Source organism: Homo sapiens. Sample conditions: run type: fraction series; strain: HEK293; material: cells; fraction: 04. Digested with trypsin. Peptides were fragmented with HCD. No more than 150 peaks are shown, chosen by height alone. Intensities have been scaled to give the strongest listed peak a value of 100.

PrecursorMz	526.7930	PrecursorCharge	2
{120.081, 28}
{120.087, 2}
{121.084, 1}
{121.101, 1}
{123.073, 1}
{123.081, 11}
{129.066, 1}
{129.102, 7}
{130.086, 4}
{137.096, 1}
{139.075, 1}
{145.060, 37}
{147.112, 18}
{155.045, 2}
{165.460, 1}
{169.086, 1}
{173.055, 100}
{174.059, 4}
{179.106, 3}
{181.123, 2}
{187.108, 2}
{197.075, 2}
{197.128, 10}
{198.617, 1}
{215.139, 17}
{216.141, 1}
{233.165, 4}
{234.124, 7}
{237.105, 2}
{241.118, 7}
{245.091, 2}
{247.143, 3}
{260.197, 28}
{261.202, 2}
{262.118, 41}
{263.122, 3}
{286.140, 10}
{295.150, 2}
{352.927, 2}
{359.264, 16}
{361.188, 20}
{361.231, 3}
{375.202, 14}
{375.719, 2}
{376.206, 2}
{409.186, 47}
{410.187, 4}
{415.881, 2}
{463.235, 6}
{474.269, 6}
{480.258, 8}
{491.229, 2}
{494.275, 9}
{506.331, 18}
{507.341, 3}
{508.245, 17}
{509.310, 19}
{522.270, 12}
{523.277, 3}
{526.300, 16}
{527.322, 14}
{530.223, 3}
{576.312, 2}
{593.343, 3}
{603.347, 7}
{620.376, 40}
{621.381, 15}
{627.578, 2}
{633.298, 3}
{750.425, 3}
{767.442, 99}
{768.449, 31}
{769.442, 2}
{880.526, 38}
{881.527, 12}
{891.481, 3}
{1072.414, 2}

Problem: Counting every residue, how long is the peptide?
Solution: The peptide is 8 residues long.

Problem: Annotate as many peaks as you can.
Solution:
| m/z | ion |
|---|---|
| 120.081 | imm. F |
| 121.084 | imm. F+i |
| 129.102 | y1-H2O |
| 130.086 | y1-NH3 |
| 145.060 | a1 |
| 147.112 | y1 |
| 173.055 | b1 |
| 174.059 | b1+i |
| 234.124 | internal FN-CO |
| 247.143 | internal FV |
| 260.197 | y2 |
| 261.202 | y2+i |
| 262.118 | internal FN |
| 263.122 | internal FN+i |
| 286.140 | b2 |
| 359.264 | y3 |
| 361.188 | internal NFV |
| 375.202 | internal IFN |
| 376.206 | internal IFN+i |
| 409.186 | internal FNF |
| 410.187 | internal FNF+i |
| 474.269 | internal NFVL |
| 506.331 | y4 |
| 522.270 | internal IFNF |
| 523.277 | internal IFNF+i |
| 530.223 | b4-NH3 |
| 603.347 | y5-NH3 |
| 620.376 | y5 |
| 621.381 | y5+i |
| 767.442 | y6 |
| 768.449 | y6+i |
| 880.526 | y7 |
| 881.527 | y7+i |

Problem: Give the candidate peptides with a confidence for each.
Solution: (+43.01)-EIFNFVLK - very high, 99%